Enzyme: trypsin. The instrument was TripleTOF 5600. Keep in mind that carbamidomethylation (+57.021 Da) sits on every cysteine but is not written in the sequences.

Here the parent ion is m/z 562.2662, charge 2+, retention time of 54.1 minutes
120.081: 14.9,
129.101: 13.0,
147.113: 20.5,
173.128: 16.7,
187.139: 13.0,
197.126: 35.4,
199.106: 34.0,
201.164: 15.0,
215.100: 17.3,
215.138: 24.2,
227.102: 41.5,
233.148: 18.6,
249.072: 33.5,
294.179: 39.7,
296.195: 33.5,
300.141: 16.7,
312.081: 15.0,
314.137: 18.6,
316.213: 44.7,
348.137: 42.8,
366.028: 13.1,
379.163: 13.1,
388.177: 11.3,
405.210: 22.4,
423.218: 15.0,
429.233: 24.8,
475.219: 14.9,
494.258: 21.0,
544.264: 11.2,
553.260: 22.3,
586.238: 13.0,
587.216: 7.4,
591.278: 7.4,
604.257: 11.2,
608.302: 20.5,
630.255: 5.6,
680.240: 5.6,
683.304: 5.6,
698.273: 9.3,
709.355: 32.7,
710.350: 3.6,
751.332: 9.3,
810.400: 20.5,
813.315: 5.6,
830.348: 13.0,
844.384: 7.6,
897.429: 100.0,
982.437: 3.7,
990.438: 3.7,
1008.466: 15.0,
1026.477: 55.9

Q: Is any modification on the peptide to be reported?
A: No, none.

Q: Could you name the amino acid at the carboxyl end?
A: Residue: lysine (K).

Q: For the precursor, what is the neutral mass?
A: 1122.518 Da. Working: subtract the proton mass 1.00728 from the m/z, then multiply by 2.

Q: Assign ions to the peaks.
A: y1 (147.113), y2 (294.179), y3 (423.218), y4 (494.258), y5 (608.302), y6 (709.355), y7 (810.400), y8 (897.429), y9 (1026.477), b2 (227.102), b3 (314.137), b8 (830.348), y1-18 (129.101), y3-18 (405.210), y5-17 (591.278), y9-18 (1008.466), b7-18 (683.304), b8-17 (813.315), a2 (199.106), parent-18^2 (553.260), Imm-F (120.081)

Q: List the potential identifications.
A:
1) PESTTNAEFK (99%)